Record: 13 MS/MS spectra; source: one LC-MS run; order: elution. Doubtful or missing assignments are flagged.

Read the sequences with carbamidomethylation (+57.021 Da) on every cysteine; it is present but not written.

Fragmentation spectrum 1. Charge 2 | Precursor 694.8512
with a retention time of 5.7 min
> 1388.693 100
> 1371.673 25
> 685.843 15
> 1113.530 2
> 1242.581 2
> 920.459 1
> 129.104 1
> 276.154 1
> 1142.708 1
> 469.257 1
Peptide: QSPRPGQQSFEK
Conf.: 0.90
Close rivals: none
Mods: none; Elemental formula: C59H93N19O20; Bonds covered: 3 of 11; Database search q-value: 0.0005; Measured neutral mass: 1387.688 Da
Matched peaks:
1388.693  p
685.843  p-H2O^2
1113.530  b10
1242.581  b11
920.459  y8
276.154  y2
469.257  b4

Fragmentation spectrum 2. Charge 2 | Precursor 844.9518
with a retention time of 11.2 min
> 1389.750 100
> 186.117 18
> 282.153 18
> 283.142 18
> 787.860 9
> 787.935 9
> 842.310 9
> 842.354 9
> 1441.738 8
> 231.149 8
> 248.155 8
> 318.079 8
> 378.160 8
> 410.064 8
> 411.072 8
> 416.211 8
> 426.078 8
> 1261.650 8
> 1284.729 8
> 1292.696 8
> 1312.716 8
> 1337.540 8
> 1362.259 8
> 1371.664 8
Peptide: NGKPNIQVEFKGETK
Conf.: 0.90
Close rivals: none
Mods: none; Elemental formula: C74H121N21O24; Bonds covered: 5 of 14; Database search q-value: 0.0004; Measured neutral mass: 1687.889 Da
Matched peaks:
1389.750  y12
282.153  b3-H2O
283.142  b3-NH3
787.935  y14^2
1441.738  b13
416.211  y4-H2O
1292.696  y11
1312.716  b12

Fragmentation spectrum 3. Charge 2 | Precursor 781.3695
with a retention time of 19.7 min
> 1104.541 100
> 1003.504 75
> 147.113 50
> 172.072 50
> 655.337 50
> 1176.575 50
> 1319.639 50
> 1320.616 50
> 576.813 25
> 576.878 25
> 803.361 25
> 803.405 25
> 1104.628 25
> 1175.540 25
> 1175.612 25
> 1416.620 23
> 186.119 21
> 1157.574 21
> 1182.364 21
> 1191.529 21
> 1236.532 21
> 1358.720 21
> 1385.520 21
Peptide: NGAGSATLSMAYAGYK
Conf.: 0.90
Close rivals: none
Mods: none; Elemental formula: C67H104N18O23S; Bonds covered: 5 of 15; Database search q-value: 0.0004; Measured neutral mass: 1560.724 Da
Matched peaks:
1104.541  y10
1003.504  y9
147.113  y1
172.072  b2
1319.639  y13
1157.574  y11-H2O

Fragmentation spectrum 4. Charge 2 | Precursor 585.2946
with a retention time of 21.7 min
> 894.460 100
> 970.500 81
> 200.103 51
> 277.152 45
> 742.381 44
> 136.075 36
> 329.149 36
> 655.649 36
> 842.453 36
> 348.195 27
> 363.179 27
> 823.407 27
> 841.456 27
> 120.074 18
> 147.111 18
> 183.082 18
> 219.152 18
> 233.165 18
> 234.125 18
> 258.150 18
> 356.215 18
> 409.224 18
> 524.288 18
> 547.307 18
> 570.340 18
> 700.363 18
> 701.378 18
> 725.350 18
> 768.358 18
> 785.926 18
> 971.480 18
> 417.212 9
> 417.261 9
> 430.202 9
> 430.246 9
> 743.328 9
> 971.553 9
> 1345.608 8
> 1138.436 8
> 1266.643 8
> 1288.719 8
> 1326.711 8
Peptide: AQEVGDYLFK
Conf.: 0.99
Close rivals: none
Mods: none; Elemental formula: C54H80N12O17; Bonds covered: 5 of 9; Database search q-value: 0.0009; Measured neutral mass: 1168.575 Da
Matched peaks:
970.500  y8
200.103  b2
277.152  y2-NH3
742.381  y6
136.075  immonium Y
329.149  b3
363.179  y6-NH3^2
841.456  y7
147.111  y1
570.340  y4
725.350  y6-NH3

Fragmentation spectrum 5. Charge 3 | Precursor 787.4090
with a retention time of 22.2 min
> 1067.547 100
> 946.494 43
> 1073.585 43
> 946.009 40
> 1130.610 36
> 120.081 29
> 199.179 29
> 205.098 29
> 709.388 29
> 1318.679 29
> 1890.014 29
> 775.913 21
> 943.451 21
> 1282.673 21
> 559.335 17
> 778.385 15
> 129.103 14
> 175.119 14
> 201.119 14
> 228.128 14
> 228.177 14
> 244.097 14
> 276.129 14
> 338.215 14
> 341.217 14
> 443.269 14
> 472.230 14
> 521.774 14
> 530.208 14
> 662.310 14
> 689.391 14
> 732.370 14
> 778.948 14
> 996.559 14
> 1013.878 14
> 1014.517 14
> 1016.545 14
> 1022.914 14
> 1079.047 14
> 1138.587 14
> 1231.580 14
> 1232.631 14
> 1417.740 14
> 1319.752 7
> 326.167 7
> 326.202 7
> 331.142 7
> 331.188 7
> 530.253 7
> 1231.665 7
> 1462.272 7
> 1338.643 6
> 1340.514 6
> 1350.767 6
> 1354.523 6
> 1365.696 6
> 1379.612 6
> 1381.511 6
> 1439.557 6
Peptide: FGASDKLSHVSTGGGASLELLEGK
Conf.: 0.90
Close rivals: none
Mods: none; Elemental formula: C102H166N28O36; Bonds covered: 11 of 23; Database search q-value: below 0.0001; Measured neutral mass: 2359.205 Da
Matched peaks:
1073.585  y11
1130.610  y12
120.081  immonium F
205.098  b2
709.388  y15^2
1318.679  y14
943.451  b9
559.335  y5
129.103  y1-H2O
276.129  b3
472.230  b9^2
521.774  b10^2
1014.517  b21^2
1016.545  y10
1079.047  b22^2
1417.740  y15
1231.665  y13

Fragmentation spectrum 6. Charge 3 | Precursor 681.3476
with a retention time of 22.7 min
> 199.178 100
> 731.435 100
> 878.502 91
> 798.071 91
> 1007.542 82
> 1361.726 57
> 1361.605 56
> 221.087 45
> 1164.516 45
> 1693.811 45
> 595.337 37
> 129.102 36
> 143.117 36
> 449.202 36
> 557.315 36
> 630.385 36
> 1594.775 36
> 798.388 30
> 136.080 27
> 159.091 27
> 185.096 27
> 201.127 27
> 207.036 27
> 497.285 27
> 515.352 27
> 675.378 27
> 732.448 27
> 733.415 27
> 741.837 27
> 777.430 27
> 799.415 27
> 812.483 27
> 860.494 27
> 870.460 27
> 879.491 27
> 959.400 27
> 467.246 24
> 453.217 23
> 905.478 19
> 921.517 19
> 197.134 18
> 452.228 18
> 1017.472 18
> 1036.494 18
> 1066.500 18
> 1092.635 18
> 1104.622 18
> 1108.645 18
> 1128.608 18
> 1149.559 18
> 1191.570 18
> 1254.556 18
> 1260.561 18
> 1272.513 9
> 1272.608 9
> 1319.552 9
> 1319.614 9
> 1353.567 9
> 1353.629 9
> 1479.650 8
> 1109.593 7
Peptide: TKDIGGSSSTTEFTDAILAK
Conf.: 0.90
Close rivals: none
Mods: none; Elemental formula: C87H144N22O34; Bonds covered: 5 of 19; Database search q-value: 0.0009; Measured neutral mass: 2041.021 Da
Matched peaks:
731.435  y7
878.502  y8
1007.542  y9
1693.811  b17-H2O
129.102  y1-H2O
630.385  y6
515.352  y5
860.494  y8-H2O
1017.472  b11-H2O

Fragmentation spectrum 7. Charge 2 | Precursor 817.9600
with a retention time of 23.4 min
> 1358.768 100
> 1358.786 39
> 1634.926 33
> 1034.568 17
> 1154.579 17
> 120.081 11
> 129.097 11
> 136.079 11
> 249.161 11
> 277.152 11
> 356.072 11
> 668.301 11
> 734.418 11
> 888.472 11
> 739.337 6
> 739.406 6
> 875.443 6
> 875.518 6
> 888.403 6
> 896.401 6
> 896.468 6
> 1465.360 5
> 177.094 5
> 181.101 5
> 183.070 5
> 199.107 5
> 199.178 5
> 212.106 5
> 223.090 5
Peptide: YIPNLTAKPFELTK
Conf.: 0.30
Close rivals: YIPNLTAKPFEITK - 0.30
Measured neutral mass: 1633.905 Da
Matched peaks for the leading candidate:
1358.768  y12
1634.926  p
1034.568  y9
120.081  immonium F
249.161  a2
277.152  b2
734.418  y6

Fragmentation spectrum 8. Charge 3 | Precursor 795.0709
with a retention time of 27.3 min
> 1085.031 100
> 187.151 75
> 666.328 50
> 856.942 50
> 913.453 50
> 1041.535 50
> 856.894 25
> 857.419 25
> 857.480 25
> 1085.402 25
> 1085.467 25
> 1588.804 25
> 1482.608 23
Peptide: TILTELGEDPDREGLLETPER
Conf.: 0.60
Close rivals: none
Measured neutral mass: 2382.191 Da
Matched peaks:
1085.031  y19^2
913.453  y16^2
856.894  y15^2
857.480  y7

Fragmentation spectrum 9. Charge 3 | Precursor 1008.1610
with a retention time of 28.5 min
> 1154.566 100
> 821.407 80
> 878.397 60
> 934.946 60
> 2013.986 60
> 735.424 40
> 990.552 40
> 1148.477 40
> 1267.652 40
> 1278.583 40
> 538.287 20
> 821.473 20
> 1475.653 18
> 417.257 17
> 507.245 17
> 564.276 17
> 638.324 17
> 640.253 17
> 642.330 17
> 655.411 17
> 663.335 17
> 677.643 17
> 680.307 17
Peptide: EKDHNKVIGYDDVNQLFWYPEGISR
Conf.: 0.60
Close rivals: none
Measured neutral mass: 3021.461 Da
Matched peaks:
1154.566  y9
821.407  y7
934.946  b16^2
1267.652  y10

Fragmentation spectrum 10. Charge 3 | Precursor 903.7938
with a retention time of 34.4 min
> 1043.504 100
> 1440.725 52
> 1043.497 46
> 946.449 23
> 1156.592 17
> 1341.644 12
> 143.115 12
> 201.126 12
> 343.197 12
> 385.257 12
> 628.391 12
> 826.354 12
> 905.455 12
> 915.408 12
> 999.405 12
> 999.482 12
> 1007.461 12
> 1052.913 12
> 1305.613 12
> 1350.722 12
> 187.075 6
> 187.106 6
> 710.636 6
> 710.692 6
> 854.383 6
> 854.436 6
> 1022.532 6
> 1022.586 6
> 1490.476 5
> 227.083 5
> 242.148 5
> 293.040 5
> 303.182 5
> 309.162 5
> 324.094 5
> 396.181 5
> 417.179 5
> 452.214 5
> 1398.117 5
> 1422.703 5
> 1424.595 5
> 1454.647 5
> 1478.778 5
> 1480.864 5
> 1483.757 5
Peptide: GIATPIDWSVGEDVIIPPSVSNEDAK
Conf.: 0.90
Close rivals: none
Mods: none; Elemental formula: C120H189N29O42; Bonds covered: 9 of 25; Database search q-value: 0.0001; Measured neutral mass: 2708.360 Da
Matched peaks:
1043.504  y10
1440.725  b14
946.449  y9
1156.592  y11
1341.644  b13
201.126  y2-NH3
343.197  b4
1350.722  y13-H2O
854.436  b8
1022.532  b10-H2O
242.148  b3
1422.703  b14-H2O
1483.757  y14

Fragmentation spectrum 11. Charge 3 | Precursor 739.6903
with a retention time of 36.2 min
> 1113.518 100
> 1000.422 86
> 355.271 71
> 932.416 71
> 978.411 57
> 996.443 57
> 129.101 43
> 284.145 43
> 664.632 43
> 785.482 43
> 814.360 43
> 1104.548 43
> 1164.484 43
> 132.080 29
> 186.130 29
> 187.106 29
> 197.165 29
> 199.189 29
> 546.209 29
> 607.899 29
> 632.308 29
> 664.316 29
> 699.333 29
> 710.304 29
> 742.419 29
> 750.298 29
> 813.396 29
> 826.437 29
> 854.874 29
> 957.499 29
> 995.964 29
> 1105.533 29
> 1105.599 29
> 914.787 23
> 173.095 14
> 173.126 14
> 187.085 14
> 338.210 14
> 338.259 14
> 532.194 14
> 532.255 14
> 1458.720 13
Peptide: KLLPWFDGM(ox)LDADEEFFK
Conf.: 0.90
Close rivals: none
Mods: oxidation on M9; Elemental formula: C105H149N21O30S; Bonds covered: 6 of 17; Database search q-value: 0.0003; Measured neutral mass: 2216.049 Da
Matched peaks:
1113.518  y9
1000.422  y8
355.271  b3
129.101  y1-H2O
785.482  b6
814.360  y6
1104.548  b9
699.333  y5

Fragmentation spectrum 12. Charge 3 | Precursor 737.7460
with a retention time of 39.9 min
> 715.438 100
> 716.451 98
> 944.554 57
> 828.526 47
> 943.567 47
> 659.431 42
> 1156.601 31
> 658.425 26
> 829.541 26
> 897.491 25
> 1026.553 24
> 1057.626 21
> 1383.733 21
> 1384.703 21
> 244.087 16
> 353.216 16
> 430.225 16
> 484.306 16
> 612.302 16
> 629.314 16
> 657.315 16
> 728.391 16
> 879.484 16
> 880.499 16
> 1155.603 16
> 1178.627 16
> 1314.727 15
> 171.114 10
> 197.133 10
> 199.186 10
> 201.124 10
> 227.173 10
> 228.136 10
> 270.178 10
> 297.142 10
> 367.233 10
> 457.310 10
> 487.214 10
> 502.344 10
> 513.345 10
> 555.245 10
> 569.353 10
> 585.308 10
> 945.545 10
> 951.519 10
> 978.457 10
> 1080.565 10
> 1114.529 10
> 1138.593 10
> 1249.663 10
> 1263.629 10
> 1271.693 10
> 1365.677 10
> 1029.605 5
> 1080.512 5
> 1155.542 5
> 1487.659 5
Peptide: VAVTINEAVEEIDIGGVTLLR
Conf.: 0.95
Close rivals: none
Mods: none; Elemental formula: C97H167N25O33; Bonds covered: 11 of 20; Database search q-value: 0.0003; Measured neutral mass: 2210.216 Da
Matched peaks:
715.438  y7
828.526  y8
943.567  y9
658.425  y6
897.491  b9
1026.553  b10
353.216  b4-H2O
484.306  b5
879.484  b9-H2O
1155.603  b11
1314.727  y12
171.114  b2
228.136  internal IGG
270.178  b3
502.344  y4
1365.677  b13-H2O

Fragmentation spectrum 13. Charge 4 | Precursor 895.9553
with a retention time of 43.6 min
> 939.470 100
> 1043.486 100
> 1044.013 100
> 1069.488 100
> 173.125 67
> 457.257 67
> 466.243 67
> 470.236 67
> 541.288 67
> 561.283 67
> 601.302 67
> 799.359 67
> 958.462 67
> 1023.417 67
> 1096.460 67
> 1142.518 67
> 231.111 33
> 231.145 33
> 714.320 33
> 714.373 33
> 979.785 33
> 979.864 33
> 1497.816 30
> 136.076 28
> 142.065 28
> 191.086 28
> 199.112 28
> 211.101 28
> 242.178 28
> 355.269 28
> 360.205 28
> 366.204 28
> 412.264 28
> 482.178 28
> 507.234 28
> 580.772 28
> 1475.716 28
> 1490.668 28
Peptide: INALESATEAASLLLSVDETIKNEEPEQQPQGR
Conf.: 0.60
Close rivals: none
Measured neutral mass: 3579.792 Da
Matched peaks:
939.470  y8
457.257  y4
470.236  y8^2
541.288  b5
1497.816  b15
360.205  y3

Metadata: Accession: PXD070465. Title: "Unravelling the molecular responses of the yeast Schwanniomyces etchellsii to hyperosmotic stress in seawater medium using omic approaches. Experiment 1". Sample conditions: organism: Schwanniomyces etchellsii; strain: CECT 11406; material: yeast cells. Proteolytic enzyme: trypsin. Run on TripleTOF 6600+.